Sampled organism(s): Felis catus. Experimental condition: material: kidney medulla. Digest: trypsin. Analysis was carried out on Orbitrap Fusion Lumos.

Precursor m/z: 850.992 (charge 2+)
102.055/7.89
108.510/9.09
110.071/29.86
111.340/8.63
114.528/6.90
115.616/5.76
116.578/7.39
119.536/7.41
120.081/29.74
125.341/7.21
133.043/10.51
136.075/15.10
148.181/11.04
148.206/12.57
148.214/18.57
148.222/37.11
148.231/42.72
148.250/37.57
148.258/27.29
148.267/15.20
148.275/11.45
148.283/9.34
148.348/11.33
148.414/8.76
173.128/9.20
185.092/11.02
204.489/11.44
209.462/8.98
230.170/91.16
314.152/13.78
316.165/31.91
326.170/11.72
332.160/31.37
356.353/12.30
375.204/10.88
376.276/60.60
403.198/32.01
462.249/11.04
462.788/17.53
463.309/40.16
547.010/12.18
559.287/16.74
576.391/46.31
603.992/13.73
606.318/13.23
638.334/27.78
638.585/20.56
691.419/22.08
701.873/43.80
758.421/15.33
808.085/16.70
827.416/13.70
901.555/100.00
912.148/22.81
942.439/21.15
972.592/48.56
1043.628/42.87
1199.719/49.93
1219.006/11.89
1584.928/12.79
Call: SPFAVGVAAPLDLSK(tmt)
Match confidence: firm
Alternative assignments: n/a
Share of listed intensity explained: 51% | Protein: Calponin-homology (CH) domain-containing protein (FLNB, A0ABI7YC43) | Residues: 932-946 | Taxon: Felis catus | Stretches of unproven order: S1-P2, P10-L11
Peaks accounted for:
imm F: 120.08
b2: 185.09
whole tag: 230.17
b3-H2O: 314.15
internal PFA: 316.17
internal PLD: 326.17
b3: 332.16
a4: 375.20
y1: 376.28
b4: 403.20
y2: 463.31
b6: 559.29
y3: 576.39
y4: 691.42
y6: 901.56
y7: 972.59
y8: 1043.63
y10: 1199.72